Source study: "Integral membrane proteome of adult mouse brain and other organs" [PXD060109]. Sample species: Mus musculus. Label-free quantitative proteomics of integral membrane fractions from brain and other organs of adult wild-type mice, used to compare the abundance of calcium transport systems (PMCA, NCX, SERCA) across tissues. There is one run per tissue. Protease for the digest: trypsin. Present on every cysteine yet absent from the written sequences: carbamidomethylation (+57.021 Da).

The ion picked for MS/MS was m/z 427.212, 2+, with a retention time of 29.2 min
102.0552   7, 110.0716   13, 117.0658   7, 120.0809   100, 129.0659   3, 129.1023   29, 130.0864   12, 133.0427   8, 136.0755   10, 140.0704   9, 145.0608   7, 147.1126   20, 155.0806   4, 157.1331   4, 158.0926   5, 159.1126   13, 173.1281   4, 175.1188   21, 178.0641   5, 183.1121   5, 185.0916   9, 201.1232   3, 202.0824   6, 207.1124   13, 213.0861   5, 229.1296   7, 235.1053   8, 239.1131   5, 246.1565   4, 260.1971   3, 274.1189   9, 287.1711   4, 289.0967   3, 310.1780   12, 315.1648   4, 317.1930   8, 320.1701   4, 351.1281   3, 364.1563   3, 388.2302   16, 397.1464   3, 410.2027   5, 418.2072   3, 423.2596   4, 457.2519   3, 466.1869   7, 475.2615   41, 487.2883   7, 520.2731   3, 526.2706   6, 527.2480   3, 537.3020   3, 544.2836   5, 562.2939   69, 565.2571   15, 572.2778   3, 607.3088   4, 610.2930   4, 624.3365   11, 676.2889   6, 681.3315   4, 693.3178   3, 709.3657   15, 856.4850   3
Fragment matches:
- y1, 175.1188
- y2, 246.1565
- y3, 317.1930
- y4, 388.2302
- y5, 475.2615
- y6, 562.2939
- y7, 709.3657
- b2, 145.0608
- y1-NH3, 158.0926
- y2-NH3, 229.1296
- y5-H2O, 457.2519
- y6-H2O, 544.2836
- b3-H2O, 274.1189
- a2, 117.0658
- precursor-H2O++, 418.2072
- int SF-CO, 207.1124
- int SF, 235.1053
- Imm-F, 120.0809
Peptide call: GSFSSAAAR [99%]
Mods: none
Elemental formula: C35H56N12O13
Calculated mass: 852.4090 Da
Matched intensity: 53%
Cleavages seen: 7 of 8
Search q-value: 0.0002
From protein: Integral membrane protein GPR180 (Gpr180, Q8BPS4)
Residues: 28-36
Precursor neutral mass: 852.409 Da